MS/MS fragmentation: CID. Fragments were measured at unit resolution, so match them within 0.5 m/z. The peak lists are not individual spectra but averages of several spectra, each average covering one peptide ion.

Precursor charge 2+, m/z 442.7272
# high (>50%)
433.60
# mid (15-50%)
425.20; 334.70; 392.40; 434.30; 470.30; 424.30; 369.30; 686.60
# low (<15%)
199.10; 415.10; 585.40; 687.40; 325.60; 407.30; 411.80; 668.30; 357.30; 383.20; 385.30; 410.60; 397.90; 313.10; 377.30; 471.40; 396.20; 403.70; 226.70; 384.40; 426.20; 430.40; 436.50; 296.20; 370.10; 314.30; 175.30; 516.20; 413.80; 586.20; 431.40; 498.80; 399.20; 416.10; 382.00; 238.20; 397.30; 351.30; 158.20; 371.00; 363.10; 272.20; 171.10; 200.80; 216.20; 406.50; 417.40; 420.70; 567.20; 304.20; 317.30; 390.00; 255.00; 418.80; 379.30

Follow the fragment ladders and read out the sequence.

A neutral mass of 883.440 Da follows from the precursor at m/z 442.7272 with charge 2+.

y series (read from the C-terminus; start 19.018, water plus a proton):
y1 175.30: +156.28 = R
y3 369.30: +194.00 = possibly G + H, or P + P (order not shown)
y4 470.30: +101.00 = T
y5 585.40: +115.10 = D
y6 686.60: +101.20 = T
Last y ion to whole peptide (MH+): 197.85 = possibly P + T, or V + V (order not shown)

b series, read from the N-terminus, starting from a proton (1.007):
b2 199.10: +198.09 = possibly P + T, or V + V (order not shown)
b4 415.10: +216.00 = possibly C + L/I, or D + T, or E + S (order not shown)
b5 516.20: +101.10 = T
MH+ less water exceeds the last b ion by 350.24, corresponding to a gap that this step does not resolve

What the steps support is [198.09 Da]TDT[194.00 Da]R; they leave the rest open.

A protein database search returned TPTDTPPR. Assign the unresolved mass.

Gap 198.09 -> TP (198.100)
Gap 194.00 -> PP (194.106)
Whole peptide: calculated 883.440 Da, measured 883.440.

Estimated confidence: high, 99%
Assigned peaks: 171.10 a2 | 175.30 y1 | 199.10 b2 | 351.30 y3-18 | 369.30 y3 | 370.10 y3+i | 392.40 y7(2+) | 415.10 b4 | 416.10 b4+i | 433.60 precursor-18(2+) | 470.30 y4 | 471.40 y4+i | 516.20 b5 | 585.40 y5 | 668.30 y6-18 | 686.60 y6 | 687.40 y6+i